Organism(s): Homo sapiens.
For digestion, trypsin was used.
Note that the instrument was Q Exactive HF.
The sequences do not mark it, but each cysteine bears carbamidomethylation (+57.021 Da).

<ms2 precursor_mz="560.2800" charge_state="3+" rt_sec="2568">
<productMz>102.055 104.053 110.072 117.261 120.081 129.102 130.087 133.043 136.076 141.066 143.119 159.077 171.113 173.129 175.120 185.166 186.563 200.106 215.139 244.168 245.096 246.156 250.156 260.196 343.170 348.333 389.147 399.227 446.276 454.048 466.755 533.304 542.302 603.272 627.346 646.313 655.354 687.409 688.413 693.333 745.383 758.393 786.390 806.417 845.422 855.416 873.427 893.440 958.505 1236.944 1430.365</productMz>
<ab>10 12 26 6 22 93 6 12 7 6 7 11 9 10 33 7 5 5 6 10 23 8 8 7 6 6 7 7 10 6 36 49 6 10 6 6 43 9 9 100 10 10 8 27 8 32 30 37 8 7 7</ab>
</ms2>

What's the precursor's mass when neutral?
1677.818 Da, found by subtracting 1.00728 from the m/z and multiplying the difference by 3.

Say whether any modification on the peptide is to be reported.
None.

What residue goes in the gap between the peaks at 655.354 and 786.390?
Delta = 131.036; match: methionine (M) (residue mass 131.040).

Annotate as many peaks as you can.
- y1, 175.120
- y2, 246.156
- y4, 446.276
- y5, 533.304
- y6, 693.333
- y7, 806.417
- y8, 893.440
- b3, 343.170
- b6, 655.354
- b7, 786.390
- b8, 873.427
- b8-H2O, 855.416
- a2, 159.077
- a7, 758.393
- Imm-M, 104.053
- Imm-C(cam), 133.043

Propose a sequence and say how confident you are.
ADRLAQMSICSSLAR
Match probability: 90%
Close rivals: none

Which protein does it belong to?
3'(2'),5'-bisphosphate nucleotidase 1 (BPNT1, O95861), residues 50 to 64.